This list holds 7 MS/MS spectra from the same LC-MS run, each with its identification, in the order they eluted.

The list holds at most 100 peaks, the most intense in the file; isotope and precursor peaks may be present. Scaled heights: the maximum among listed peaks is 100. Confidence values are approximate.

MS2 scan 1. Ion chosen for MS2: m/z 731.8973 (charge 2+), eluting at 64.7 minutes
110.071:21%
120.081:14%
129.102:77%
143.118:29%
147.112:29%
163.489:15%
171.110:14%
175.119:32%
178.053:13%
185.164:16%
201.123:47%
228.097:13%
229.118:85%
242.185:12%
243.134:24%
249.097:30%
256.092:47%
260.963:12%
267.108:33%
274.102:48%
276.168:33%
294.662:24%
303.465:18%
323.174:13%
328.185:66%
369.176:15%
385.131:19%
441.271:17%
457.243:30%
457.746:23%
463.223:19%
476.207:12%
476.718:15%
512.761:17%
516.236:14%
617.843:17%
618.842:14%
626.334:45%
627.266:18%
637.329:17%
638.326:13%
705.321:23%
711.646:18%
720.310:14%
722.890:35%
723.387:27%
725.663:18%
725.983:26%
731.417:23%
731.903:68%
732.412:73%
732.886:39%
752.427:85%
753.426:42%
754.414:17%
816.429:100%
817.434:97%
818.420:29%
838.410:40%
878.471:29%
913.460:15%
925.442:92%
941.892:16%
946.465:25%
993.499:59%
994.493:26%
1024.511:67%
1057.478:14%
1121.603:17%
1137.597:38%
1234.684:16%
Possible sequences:
#1 EVLKDIQNGTFAK - confident, 99%
Bond coverage: 6 of 12
Protein match: Ketol-acid reductoisomerase (NADP(+)) (ilvC, A0ABM5LZR6)
Protein positions: 276-288
Peaks accounted for: y1 (147.112); y6 (637.329); y8 (878.471); y9 (993.499); y10 (1121.603); y11 (1234.684); y11 2+ (617.843); b2 (229.118); y1-H2O (129.102); a2 (201.123); prec-H2O 2+ (722.890); prec 2+ (731.903); imm(F) (120.081); prec-H2O 2+ isotope (723.387)
Further peaks fit a co-eluting peptide: DIVIVSPDHGGVTR (2+, m/z 732.89): y1 (175.119); y2 (276.168); b3 (328.185); b4 (441.271); y6 (626.334); y8 (838.410); y9 (925.442); y10 (1024.511); y11 (1137.597)

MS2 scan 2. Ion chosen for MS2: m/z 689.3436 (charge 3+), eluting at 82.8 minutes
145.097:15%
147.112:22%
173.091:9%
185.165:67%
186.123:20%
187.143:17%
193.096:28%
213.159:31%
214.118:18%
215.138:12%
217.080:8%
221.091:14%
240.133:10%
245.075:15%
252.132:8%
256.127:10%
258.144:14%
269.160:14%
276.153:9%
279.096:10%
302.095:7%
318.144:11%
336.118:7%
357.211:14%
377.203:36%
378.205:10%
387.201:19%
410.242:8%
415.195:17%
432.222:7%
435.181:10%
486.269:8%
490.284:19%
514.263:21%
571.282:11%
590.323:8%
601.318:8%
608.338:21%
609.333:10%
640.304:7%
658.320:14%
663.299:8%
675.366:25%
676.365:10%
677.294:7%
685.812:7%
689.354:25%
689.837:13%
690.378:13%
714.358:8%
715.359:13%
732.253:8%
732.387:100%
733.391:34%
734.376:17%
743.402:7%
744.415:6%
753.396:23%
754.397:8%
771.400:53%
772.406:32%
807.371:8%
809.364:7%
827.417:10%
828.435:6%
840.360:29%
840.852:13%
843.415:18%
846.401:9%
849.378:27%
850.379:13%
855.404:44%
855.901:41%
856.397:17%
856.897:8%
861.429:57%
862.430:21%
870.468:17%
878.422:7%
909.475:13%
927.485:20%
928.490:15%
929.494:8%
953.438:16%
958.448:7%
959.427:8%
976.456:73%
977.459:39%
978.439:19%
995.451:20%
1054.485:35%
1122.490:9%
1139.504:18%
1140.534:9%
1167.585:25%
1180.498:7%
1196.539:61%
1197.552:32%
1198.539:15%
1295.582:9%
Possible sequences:
#1 LVGSPPGYVGYDEGGQLTEK - confident, 99%
Bond coverage: 14 of 19
Protein match: ClpC (BATR1942_19040, A0ABN3ZFB9)
Protein positions: 586-605
Peaks accounted for: y1 (147.112); y2 (276.153); y3 (377.203); y4 (490.284); y6 (675.366); y7 (732.387); y8 (861.429); y9 (976.456); y10 (1139.504); y11 (1196.539); y16 2+ (855.404); b2 (213.159); b4 (357.211); b7 (608.338); b8 (771.400); b9 (870.468); b10 (927.485); y2-H2O (258.144); y5-NH3 (601.318); y7-NH3 (715.359); y8-H2O (843.415); y9-H2O (958.448); y9-NH3 (959.427); y10-NH3 (1122.490); y16-H2O 2+ (846.401); b7-H2O (590.323); b8-H2O (753.396); b10-H2O (909.475); a2 (185.165); a8 (743.402); int(LT-CO) (187.143); int(GY-CO) (193.096); int(LT) (215.138); int(DE-CO) (217.080); int(GY) (221.091); int(DE) (245.075); int(PPG) (252.132); int(YD) (279.096); int(DEG) (302.095); int(PGY) (318.144); int(GYD) (336.118); int(PPGY) (415.195); int(PPGYV) (514.263); int(PPGYVG) (571.282); y3 isotope (378.205); y6 isotope (676.365); y7 isotope (733.391); b8-H2O isotope (754.397); b8 isotope (772.406); y16 2+ isotope (855.901); y16 2+ 2nd isotope (856.397); y16 2+ 3rd isotope (856.897); y8 isotope (862.430); b10 isotope (928.490); b10 2nd isotope (929.494); y9 isotope (977.459); y11 isotope (1197.552)

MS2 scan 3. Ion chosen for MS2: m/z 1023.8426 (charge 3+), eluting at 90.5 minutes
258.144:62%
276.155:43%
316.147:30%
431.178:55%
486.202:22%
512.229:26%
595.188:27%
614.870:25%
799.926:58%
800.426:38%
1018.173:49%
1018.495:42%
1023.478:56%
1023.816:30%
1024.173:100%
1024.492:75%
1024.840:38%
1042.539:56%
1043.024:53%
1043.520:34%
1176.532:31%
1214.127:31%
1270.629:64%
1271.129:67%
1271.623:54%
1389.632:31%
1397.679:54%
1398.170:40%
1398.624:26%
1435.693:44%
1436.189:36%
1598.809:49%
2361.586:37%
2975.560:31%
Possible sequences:
#1 SLDDVNTQLGQHYPLVINGERVETDEK - probable, 90%
Bond coverage: 7 of 26
Protein match: 1-pyrroline-5-carboxylate dehydrogenase (rocA, A0ABM5LUC8)
Protein positions: 25-51
Peaks accounted for: y2 (276.155); y10 (1176.532); y14 (1598.809); y14 2+ (799.926); y18 2+ (1042.539); y22 2+ (1270.629); b3 (316.147); b4 (431.178); b25 2+ (1397.679); y2-H2O (258.144); b5-H2O (512.229); prec-NH3 3+ (1018.173); y14 2+ isotope (800.426); y22 2+ isotope (1271.129); y22 2+ 2nd isotope (1271.623); b25 2+ isotope (1398.170)

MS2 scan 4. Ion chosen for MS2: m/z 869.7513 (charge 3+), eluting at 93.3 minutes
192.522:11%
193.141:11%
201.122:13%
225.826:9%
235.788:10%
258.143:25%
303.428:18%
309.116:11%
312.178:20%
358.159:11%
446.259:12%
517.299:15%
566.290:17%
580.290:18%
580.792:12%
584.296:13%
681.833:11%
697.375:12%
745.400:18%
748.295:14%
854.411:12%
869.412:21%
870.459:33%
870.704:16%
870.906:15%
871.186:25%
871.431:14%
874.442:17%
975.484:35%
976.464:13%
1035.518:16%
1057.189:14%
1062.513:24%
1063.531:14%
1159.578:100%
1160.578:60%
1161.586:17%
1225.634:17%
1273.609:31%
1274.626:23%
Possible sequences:
#1 SIGASSVIEGGQTM(ox)NPSTEDIAEAVK - probable, 90%
Bond coverage: 10 of 25
Protein match: Dihydroxyacetone/glyceraldehyde kinase (BATR1942_05715, A0ABM5LWF2)
Protein positions: 359-384
Peaks accounted for: y4 (446.259); y5 (517.299); y7 (745.400); y8 (874.442); y9 (975.484); y10 (1062.513); y11 (1159.578); y11 2+ (580.290); y12 (1273.609); b2 (201.122); b3 (258.143); b7-H2O (584.296); b8-H2O (697.375); int(EDI) (358.159); y11 2+ isotope (580.792); y11 isotope (1160.578); y11 2nd isotope (1161.586)

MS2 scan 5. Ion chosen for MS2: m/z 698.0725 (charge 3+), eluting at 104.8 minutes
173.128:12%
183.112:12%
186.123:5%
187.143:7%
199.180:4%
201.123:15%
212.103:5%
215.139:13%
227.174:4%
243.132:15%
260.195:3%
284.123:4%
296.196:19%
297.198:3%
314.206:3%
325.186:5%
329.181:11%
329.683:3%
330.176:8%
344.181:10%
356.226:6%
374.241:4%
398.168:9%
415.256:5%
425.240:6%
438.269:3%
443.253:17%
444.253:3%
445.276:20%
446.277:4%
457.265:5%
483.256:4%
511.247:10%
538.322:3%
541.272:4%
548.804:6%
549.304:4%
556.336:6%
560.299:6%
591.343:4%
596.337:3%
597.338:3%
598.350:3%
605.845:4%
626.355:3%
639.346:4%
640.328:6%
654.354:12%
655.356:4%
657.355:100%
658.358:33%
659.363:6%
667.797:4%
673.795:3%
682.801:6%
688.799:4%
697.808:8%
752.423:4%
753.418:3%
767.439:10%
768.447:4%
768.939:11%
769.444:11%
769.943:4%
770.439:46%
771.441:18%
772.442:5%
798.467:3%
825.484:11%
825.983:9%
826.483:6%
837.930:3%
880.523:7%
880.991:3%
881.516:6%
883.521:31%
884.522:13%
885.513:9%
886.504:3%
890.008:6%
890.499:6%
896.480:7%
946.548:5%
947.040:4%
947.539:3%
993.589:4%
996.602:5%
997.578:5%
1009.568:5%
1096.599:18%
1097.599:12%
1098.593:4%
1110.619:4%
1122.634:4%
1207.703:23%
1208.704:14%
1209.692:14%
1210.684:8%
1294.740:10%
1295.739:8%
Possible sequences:
#1 VTLELGGKSPNIILPDANLK - confident, 99%
Bond coverage: 14 of 19
Protein match: Aldehyde dehydrogenase (BATR1942_08325, A0ABM5LXD2)
Protein positions: 263-282
Peaks accounted for: y2 (260.195); y3 (374.241); y4 (445.276); y5 (560.299); y6 (657.355); y6 2+ (329.181); y7 (770.439); y8 (883.521); y9 (996.602); y11 (1207.703); y12 (1294.740); y15 2+ (768.939); y16 2+ (825.484); y17 2+ (890.008); y18 2+ (946.548); b2 (201.123); b3 (314.206); b4 (443.253); b5 (556.336); b8 (798.467); b9 (885.513); b11 (1096.599); b11 2+ (548.804); b12 (1209.692); y3-H2O (356.226); y6-H2O (639.346); y6-NH3 (640.328); y7-H2O (752.423); y17-H2O 2+ (880.991); b2-H2O (183.112); b3-H2O (296.196); b4-H2O (425.240); b5-H2O (538.322); b12-H2O 2+ (596.337); a2 (173.128); a4 (415.256); int(GK) (186.123); int(TL-CO) (187.143); int(II-CO) (199.180); int(PN) (212.103); int(TL) (215.139); int(II) (227.174); int(LE) (243.132); int(PDA) (284.123); int(PNI) (325.186); int(GGKS) (330.176); int(TLE) (344.181); int(PDAN) (398.168); int(PNII) (438.269); int(TLEL) (457.265); int(PDANL) (511.247); b3-H2O isotope (297.198); y6 2+ isotope (329.683); b4 isotope (444.253); y4 isotope (446.277); b11 2+ isotope (549.304); y6 isotope (658.358); y6 2nd isotope (659.363); y15 2+ isotope (769.444); y15 2+ 2nd isotope (769.943); y7 isotope (771.441); y7 2nd isotope (772.442); y16 2+ isotope (825.983); y16 2+ 2nd isotope (826.483); y8 isotope (884.522); b11 isotope (1097.599); b11 2nd isotope (1098.593); y11 isotope (1208.704); y12 isotope (1295.739)

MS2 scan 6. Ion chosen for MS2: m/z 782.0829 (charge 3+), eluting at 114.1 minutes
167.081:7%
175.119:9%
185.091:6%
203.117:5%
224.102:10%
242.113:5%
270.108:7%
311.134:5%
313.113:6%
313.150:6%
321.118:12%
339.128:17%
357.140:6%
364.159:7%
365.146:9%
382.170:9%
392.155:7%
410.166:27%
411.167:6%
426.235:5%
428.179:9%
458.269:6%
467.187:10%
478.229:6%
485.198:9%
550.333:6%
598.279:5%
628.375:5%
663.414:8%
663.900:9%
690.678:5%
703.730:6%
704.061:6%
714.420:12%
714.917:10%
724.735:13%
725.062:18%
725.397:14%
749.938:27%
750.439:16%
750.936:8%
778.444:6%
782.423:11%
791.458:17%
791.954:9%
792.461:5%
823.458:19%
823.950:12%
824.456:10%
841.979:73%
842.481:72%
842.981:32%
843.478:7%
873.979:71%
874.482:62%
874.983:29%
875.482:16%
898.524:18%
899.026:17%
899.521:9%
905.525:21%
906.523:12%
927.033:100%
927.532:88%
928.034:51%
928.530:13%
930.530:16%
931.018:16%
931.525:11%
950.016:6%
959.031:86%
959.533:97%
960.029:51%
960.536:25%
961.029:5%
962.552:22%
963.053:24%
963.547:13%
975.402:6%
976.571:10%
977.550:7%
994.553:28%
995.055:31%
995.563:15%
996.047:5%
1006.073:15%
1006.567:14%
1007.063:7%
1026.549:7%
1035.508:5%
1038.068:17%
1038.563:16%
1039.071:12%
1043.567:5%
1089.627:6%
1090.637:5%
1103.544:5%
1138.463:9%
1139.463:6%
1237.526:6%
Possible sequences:
#1 DGPSAGITM(ox)ATALVSALTGRPVSR - confident, 99%
Bond coverage: 13 of 23
Protein match: Lon protease (lon, A0ABM5LZH6)
Protein positions: 674-697
Peaks accounted for: y1 (175.119); y4 (458.269); y12 2+ (628.375); y13 2+ (663.900); y14 2+ (714.420); y15 2+ (749.938); y16 2+ (823.458); y17 2+ (873.979); y18 2+ (930.530); y19 2+ (959.031); y20 2+ (994.553); y21 2+ (1038.068); y22 3+ (724.735); b3 (270.108); b4 (357.140); b5 (428.179); b6 (485.198); b7 (598.279); y16-CH4SO 2+ (791.458); y17-CH4SO 2+ (841.979); y18-CH4SO 2+ (898.524); y19-CH4SO 2+ (927.033); y19-H2O 2+ (950.016); y20-CH4SO 2+ (962.552); y21-CH4SO 2+ (1006.073); b4-H2O (339.128); b5-H2O (410.166); b6-H2O (467.187); a3 (242.113); int(PS-H2O) (167.081); int(PS) (185.091); int(GPSA) (313.150); int(PSAGI) (426.235); b5-H2O isotope (411.167); y14 2+ isotope (714.917); y15 2+ isotope (750.439); y15 2+ 2nd isotope (750.936); y16-CH4SO 2+ isotope (791.954); y16-CH4SO 2+ 2nd isotope (792.461); y17-CH4SO 2+ isotope (842.481); y17-CH4SO 2+ 2nd isotope (842.981); y17-CH4SO 2+ 3rd isotope (843.478); y17 2+ isotope (874.482); y17 2+ 2nd isotope (874.983); y17 2+ 3rd isotope (875.482); y18-CH4SO 2+ isotope (899.026); y18-CH4SO 2+ 2nd isotope (899.521); y19-CH4SO 2+ isotope (927.532); y19-CH4SO 2+ 2nd isotope (928.034); y19-CH4SO 2+ 3rd isotope (928.530); y19 2+ isotope (959.533); y19 2+ 2nd isotope (960.029); y19 2+ 3rd isotope (960.536); y20-CH4SO 2+ isotope (963.053); y20-CH4SO 2+ 2nd isotope (963.547); y20 2+ isotope (995.055); y20 2+ 2nd isotope (995.563); y21-CH4SO 2+ isotope (1006.567); y21-CH4SO 2+ 2nd isotope (1007.063); y21 2+ isotope (1038.563); y21 2+ 2nd isotope (1039.071)

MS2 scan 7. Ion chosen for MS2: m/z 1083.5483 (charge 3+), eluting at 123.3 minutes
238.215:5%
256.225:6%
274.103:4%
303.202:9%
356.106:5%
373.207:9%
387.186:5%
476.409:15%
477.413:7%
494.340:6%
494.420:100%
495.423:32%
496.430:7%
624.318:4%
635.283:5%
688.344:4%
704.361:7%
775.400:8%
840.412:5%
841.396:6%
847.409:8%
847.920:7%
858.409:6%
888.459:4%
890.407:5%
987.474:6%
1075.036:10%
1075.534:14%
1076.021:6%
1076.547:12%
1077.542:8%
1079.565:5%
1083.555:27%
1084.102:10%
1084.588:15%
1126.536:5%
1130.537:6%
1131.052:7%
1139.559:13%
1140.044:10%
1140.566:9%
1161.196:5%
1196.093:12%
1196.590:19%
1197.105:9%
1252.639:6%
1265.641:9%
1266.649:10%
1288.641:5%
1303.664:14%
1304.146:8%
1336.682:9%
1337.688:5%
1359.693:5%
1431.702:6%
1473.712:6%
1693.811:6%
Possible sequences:
#1 LSADQETLIEGLAVDGYHAWGDLYNTIVGK - probable, 90%
Bond coverage: 10 of 29
Protein match: Oligoendopeptidase F (BATR1942_14395, A0ABN3ZHZ2)
Protein positions: 152-181
Peaks accounted for: y3 (303.202); y10 (1079.565); y11 (1265.641); y12 (1336.682); y15 (1693.811); y15 2+ (847.409); y20 2+ (1075.036); y21 2+ (1139.559); y22 2+ (1196.093); y23 2+ (1252.639); y26 2+ (1431.702); b4 (387.186); b8 (858.409); b27 2+ (1473.712); y11-H2O 2+ (624.318); y21-H2O 2+ (1130.537); b8-H2O (840.412); b8-NH3 (841.396); int(SAD) (274.103); y20 2+ isotope (1075.534); y22 2+ isotope (1196.590); y11 isotope (1266.649); y12 isotope (1337.688)

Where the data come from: The sample is from Bacillus atrophaeus ATCC 9372. Experimental condition: strain: ATCC 9372; material: spores; extract: SDS-PAGE single band, trypsin digest. Proteins were digested with trypsin. Instrument for these spectra: Q Exactive HF.